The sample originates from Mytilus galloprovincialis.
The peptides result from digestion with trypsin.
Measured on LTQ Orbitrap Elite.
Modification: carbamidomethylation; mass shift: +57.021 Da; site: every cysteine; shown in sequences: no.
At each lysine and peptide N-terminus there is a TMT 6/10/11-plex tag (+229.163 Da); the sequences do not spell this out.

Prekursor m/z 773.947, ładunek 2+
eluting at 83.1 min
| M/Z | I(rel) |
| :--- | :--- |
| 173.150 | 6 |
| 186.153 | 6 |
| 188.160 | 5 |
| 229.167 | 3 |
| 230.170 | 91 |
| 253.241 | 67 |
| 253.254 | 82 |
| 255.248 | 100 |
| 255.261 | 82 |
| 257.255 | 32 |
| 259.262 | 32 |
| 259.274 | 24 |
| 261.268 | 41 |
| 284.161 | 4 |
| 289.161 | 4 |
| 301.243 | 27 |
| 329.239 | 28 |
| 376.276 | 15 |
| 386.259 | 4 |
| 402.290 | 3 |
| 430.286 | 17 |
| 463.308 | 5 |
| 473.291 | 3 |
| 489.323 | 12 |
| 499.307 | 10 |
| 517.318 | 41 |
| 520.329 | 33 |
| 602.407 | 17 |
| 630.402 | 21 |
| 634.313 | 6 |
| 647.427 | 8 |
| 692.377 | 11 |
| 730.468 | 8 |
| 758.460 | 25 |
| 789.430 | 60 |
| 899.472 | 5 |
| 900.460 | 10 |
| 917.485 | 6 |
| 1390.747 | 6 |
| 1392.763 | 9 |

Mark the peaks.
whole tag (230.170), a1 (301.243), b1 (329.239), y1 (376.276), a2 (402.290), b2 (430.286), y2 (463.308), a3 (489.323), b3-H2O (499.307), b3 (517.318), y3 (520.329), a4 (602.407), b4 (630.402), y5 (692.377), a5 (730.468), b5 (758.460), y6 (789.430), y7-H2O (899.472), y7-NH3 (900.460), y7 (917.485)

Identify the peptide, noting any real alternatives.
#1 VTSIQPGDGSK	almost certain, 99%

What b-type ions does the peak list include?
b1, b2, b3, b4 and b5.